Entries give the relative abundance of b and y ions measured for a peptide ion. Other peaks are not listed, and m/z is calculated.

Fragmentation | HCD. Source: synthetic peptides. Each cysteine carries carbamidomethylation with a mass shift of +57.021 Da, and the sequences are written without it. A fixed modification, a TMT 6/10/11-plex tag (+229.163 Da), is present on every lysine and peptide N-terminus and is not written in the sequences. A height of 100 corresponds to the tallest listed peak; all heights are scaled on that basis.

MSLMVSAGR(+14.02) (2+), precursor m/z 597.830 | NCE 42
189.135 100 y1
246.156 9 y2
317.193 14 y3
361.211 52 b1
404.225 20 y4
448.243 61 b2
503.294 20 y5
561.327 91 b3
634.334 17 y6
692.367 83 b4
747.418 9 y7
791.436 23 b5
834.450 31 y8
878.468 16 b6
949.505 3 b7
1006.526 6 b8

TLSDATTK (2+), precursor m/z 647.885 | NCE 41
331.218 58 b1
376.276 51 y1
444.302 31 b2
477.323 31 y2
531.334 10 b3
578.371 27 y3
646.361 100 b4
649.408 67 y4
717.398 29 b5
764.435 12 y5
818.446 14 b6
851.467 28 y6
964.551 30 y7

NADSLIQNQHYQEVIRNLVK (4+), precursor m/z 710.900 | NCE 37
344.213 4 b1
376.276 48 y1
415.250 4 b2
429.790 4 y5^2
475.344 13 y2
486.332 4 y6^2
530.277 26 b3
535.866 13 y7^2
543.321 17 y11^3
588.428 6 y3
600.387 9 y8^2
617.309 50 b4
624.021 2 y13^3
664.417 39 y9^2
666.708 4 y14^3
675.852 7 b10^2
704.402 7 y15^3
730.393 100 b5
745.948 87 y10^2
757.383 6 b11^2
771.108 2 y17^3
789.419 4 b18^3
814.478 65 y11^2
821.413 7 b12^2
822.441 4 b19^3
843.477 44 b6
878.507 19 y12^2
885.934 6 b13^2
935.528 35 y13^2
971.536 15 b7
999.558 22 y14^2
1056.100 6 y15^2
1085.579 7 b8
1213.637 9 b9